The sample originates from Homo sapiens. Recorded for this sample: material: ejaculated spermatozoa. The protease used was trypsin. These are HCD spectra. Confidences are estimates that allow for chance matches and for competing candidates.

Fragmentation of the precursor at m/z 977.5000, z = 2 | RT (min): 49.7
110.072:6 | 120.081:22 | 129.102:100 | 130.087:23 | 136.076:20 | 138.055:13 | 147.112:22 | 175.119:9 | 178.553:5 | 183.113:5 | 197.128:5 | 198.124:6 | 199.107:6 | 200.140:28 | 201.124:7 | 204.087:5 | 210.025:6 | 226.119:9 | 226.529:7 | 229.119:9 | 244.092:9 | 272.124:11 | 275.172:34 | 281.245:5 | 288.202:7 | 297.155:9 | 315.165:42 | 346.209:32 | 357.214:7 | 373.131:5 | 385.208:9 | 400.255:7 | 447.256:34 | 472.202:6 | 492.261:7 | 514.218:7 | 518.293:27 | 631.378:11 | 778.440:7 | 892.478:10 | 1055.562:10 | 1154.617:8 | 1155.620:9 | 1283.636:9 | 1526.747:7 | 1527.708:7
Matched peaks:
120.081	Imm-F
129.102	y1-H2O
130.087	y1-NH3
136.076	Imm-Y
147.112	y1
183.113	b2-NH3
200.140	b2
201.124	y2-NH3
229.119	DI internal
244.092	N[+0.9840]Q internal
275.172	y3
297.155	b3-H2O
315.165	b3
346.209	y4
357.214	KDI internal
447.256	y5
472.202	DIN[+0.9840]Q internal
518.293	y6
631.378	y7
778.440	y8
892.478	y9
1055.562	y10
1154.617	y11
1155.620	y11 isotope
1526.747	y14
Call: AKDIN[+0.9840]QEVYNFLATAGAK
Confidence: 0.50
Alternatives: AKDINQ[+0.9840]EVYNFLATAGAK 0.50